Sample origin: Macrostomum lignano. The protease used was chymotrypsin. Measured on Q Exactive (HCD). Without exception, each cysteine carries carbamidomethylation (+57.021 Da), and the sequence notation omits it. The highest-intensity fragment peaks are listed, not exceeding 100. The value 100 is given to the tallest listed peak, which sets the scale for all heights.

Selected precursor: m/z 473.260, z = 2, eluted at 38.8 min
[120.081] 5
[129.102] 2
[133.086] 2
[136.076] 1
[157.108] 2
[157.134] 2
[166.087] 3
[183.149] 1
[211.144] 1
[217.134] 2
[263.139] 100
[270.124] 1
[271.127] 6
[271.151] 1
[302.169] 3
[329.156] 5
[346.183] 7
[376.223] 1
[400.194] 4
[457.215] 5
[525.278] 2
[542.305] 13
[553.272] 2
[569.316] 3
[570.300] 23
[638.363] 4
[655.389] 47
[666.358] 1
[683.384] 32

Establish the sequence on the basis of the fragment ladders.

Precursor m/z 473.260, charge 2+, neutral mass 944.505 Da.

The y series is read from the C-terminus and starts from water plus a proton (19.018):
y1 166.087: +147.069 = F
y2 263.139: +97.052 = P
y3 376.223: +113.084 = L/I
Delta (MH+ - last y): 569.29 = a stretch that the mass alone does not identify

b ladder (N-terminus first), start = proton (1.007):
b2 271.151: +270.144 = maybe N + R; order not shown
b3 400.194: +129.043 = E
b4 457.215: +57.021 = G
b5 570.300: +113.085 = L/I
b6 683.384: +113.084 = L/I
MH+ minus water minus the last b ion: 244.12 = maybe F + P, or L/I + M; order not shown

Partial sequence: <270.144>EGLLPF. L = Leu or Ile.

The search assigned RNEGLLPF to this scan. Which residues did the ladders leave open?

270.144 = RN (calculated 270.144)
Its calculated mass is 944.508 Da, and the precursor gives 944.505.

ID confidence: 0.99
Annotation: Imm-F at 120.081, y1 at 166.087, int. LP-28 at 183.149, int. LP at 211.144, y2 at 263.139, b2 at 271.151, y3 at 376.223, b3 at 400.194, b4 at 457.215, a5 at 542.305, b5-17 at 553.272, b5 at 570.300, a6 at 655.389, b6-17 at 666.358, b6 at 683.384